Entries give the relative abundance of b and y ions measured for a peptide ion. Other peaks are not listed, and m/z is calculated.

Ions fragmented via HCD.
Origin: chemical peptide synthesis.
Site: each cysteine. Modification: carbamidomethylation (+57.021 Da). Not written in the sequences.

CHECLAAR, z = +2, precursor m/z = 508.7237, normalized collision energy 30
175.119 24 y1
246.156 6 y2
298.097 55 b2
317.193 6 y3
427.139 15 b3
428.708 64 y7(2+)
430.277 7 y4
590.308 41 y5
719.350 100 y6
856.409 6 y7

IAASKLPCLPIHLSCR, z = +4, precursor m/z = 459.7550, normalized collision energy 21
175.119 1 y1
185.128 17 b2
256.166 1 b3
336.666 2 y5(2+)
418.214 2 y10(3+)
422.182 2 y3
434.585 1 b12(3+)
441.734 4 y7(2+)
471.293 2 b5
498.276 1 y8(2+)
498.607 4 y12(3+)
527.618 8 y13(3+)
535.266 3 y4
551.297 94 y14(3+)
574.976 100 y15(3+)
578.292 1 y9(2+)
626.818 23 y10(2+)
672.325 1 y5
683.360 9 y11(2+)
747.408 1 y12(2+)
790.924 1 y13(2+)
841.460 1 b8
882.461 3 y7

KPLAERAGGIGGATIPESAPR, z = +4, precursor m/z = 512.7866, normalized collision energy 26
175.119 3 y1
226.155 3 b2
272.172 2 y2
328.672 100 y6(2+)
343.209 2 y3
385.214 2 y7(2+)
412.243 2 b8(2+)
427.242 2 b14(3+)
430.241 19 y4
435.738 1 y8(2+)
497.288 3 b16(3+)
497.296 3 b10(2+)
525.806 2 b11(2+)
554.317 5 b12(2+)
559.283 15 y5
589.836 19 b13(2+)
640.359 90 b14(2+)
656.336 73 y6
696.902 36 b15(2+)
993.584 1 b10
1279.712 2 b14

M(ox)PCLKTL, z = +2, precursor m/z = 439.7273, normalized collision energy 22
132.102 51 y1
233.150 100 y2
245.095 41 b2
317.683 13 y5(2+)
323.656 4 b5(2+)
361.245 34 y3
366.210 60 y6(2+)
374.180 62 b6(2+)
405.126 24 b3
474.329 30 y4
518.210 37 b4
634.359 70 y5
646.305 59 b5
731.412 75 y6
747.353 41 b6

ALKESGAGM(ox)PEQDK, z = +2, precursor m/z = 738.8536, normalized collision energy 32
147.113 13 y1
185.128 7 b2
262.140 13 y2
313.223 7 b3
390.198 14 y3
442.266 50 b4
529.298 14 b5
616.294 100 y5
646.793 69 y12(2+)
657.357 8 b7
703.335 7 y13(2+)
714.378 6 b8
763.329 7 y6
820.351 18 y7
861.413 13 b9
948.409 28 y9
1035.441 57 y10
1164.484 54 y11
1292.579 7 y12

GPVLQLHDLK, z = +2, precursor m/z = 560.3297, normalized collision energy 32
147.113 28 y1
155.081 100 b2
254.150 77 b3
260.197 48 y2
367.234 15 b4
375.224 22 y3
430.735 2 b8(2+)
433.758 7 y7(2+)
483.293 3 y8(2+)
495.293 9 b5
512.283 35 y4
531.819 14 y9(2+)
608.377 5 b6
625.367 41 y5
745.436 7 b7
753.425 48 y6
860.462 25 b8
866.509 91 y7
965.578 32 y8
973.547 8 b9

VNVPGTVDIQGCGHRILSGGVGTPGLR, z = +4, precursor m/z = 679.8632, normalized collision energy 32
175.119 4 y1
214.119 100 b2
221.642 3 y4(2+)
272.166 1 y5(2+)
313.187 13 b3
345.224 1 y3
442.277 8 y4
543.325 1 y5
565.302 2 y17(3+)
600.346 7 y6
641.883 3 y13(2+)
645.683 2 y19(3+)
667.377 1 b7
673.346 1 b20(3+)
684.025 2 y20(3+)
710.413 1 y14(2+)
717.048 2 y21(3+)
738.923 3 y15(2+)
750.731 4 y22(3+)
769.738 8 y23(3+)
782.404 1 b8
802.089 89 y24(3+)
810.417 1 b25(3+)
813.458 3 y9
818.939 2 y16(2+)
835.111 6 y25(3+)
847.449 17 y17(2+)
900.490 4 y10
911.479 16 y18(2+)
968.021 12 y19(2+)
1013.574 2 y11
1025.534 15 y20(2+)
1075.068 4 y21(2+)
1125.592 2 y22(2+)
1154.103 4 y23(2+)
1202.629 2 y24(2+)

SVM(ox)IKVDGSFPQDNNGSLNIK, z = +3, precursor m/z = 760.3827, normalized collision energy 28
147.113 9 y1
187.108 6 b2
260.197 6 y2
334.143 11 b3
374.240 8 y3
447.227 5 b4
600.304 100 y11(2+)
631.377 10 y6
673.839 7 y12(2+)
745.420 7 y7
789.417 3 b7
859.463 10 y8
933.471 13 b9
973.503 5 y18(2+)
974.490 21 y9
1080.539 16 b10
1102.549 9 y10
1199.601 16 y11

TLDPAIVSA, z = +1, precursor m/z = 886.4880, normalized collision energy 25
177.087 1 y2
215.139 1 b2
276.155 1 y3
330.166 8 b3
389.239 2 y4
427.219 3 b4
498.256 35 b5
557.329 39 y6
611.340 100 b6
672.356 6 y7
710.408 92 b7
797.440 22 b8

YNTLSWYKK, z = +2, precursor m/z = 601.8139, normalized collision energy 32
147.113 28 y1
275.208 34 y2
278.114 89 b2
356.195 1 y5(2+)
379.161 31 b3
412.737 2 y6(2+)
438.271 29 y3
463.261 9 y7(2+)
520.282 22 y8(2+)
579.277 3 b5
624.350 23 y4
711.382 92 y5
765.357 2 b6
824.466 54 y6
925.514 100 y7
1039.557 41 y8